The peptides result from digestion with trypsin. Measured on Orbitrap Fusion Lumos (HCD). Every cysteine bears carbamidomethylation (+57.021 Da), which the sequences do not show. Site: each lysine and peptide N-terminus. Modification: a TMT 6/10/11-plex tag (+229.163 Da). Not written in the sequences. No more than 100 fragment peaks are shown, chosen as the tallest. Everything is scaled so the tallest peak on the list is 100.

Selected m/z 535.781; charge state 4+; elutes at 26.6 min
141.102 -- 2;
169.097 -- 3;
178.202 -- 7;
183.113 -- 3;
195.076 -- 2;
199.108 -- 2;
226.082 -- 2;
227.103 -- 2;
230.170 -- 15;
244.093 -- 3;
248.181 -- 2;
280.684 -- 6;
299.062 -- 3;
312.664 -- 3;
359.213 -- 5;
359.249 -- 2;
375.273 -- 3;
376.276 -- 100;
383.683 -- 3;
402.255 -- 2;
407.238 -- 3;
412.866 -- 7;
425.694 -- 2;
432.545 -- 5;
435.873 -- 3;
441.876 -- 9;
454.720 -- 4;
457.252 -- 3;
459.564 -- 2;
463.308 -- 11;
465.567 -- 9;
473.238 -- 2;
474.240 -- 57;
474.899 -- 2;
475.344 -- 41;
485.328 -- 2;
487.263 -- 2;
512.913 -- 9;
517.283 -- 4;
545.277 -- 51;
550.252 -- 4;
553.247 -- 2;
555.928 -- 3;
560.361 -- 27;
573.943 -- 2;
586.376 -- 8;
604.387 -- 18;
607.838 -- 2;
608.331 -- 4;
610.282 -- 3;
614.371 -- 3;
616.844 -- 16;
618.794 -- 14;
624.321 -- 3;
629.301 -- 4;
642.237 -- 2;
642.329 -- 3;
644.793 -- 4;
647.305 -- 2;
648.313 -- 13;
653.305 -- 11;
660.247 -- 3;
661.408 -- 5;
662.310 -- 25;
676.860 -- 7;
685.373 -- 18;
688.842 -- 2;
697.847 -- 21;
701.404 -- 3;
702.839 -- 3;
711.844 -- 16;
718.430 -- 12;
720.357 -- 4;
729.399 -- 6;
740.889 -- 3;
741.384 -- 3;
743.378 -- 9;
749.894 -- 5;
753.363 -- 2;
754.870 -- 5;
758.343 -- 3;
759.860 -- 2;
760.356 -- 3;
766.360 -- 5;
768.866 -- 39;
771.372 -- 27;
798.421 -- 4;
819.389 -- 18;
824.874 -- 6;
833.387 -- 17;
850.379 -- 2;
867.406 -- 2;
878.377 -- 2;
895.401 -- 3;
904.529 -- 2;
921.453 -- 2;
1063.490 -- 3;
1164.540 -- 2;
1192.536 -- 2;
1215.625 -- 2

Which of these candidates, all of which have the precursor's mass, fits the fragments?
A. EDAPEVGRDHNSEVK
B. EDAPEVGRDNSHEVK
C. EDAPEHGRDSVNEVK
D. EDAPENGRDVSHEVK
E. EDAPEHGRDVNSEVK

EDAPEHGRDSVNEVK, labeled C.

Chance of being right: 99%
Fragment assignments: 141.102 (int(AP-CO)), 169.097 (int(AP)), 199.108 (int(PE-CO)), 226.082 (int(NE-H2O)), 227.103 (int(PE)), 230.170 (intact tag), 244.093 (int(NE)), 359.213 (b1), 359.249 (y1-NH3), 376.276 (y1), 412.866 (b9+++), 441.876 (b10+++), 454.720 (b6++), 457.252 (y10+++), 474.240 (b2), 474.899 (b11+++), 475.344 (y2), 512.913 (b12+++), 517.283 (a3), 545.277 (b3), 555.928 (b13+++), 586.376 (y3-H2O), 604.387 (y3), 607.838 (y9-H2O++), 608.331 (y9-NH3++), 610.282 (b9-NH3++), 616.844 (y9++), 618.794 (b9++), 624.321 (b4-H2O), 642.329 (b4), 653.305 (b10-H2O++), 662.310 (b10++), 676.860 (y10-NH3++), 685.373 (y10++), 701.404 (y4-NH3), 702.839 (b11-H2O++), 711.844 (b11++), 718.430 (y4), 740.889 (y11-H2O++), 741.384 (y11-NH3++), 743.378 (a5), 749.894 (y11++), 753.363 (b5-H2O), 759.860 (b12-H2O++), 760.356 (b12-NH3++), 768.866 (b12++), 771.372 (b5), 798.421 (y12++), 824.874 (b13-NH3++), 833.387 (b13++), 904.529 (y6)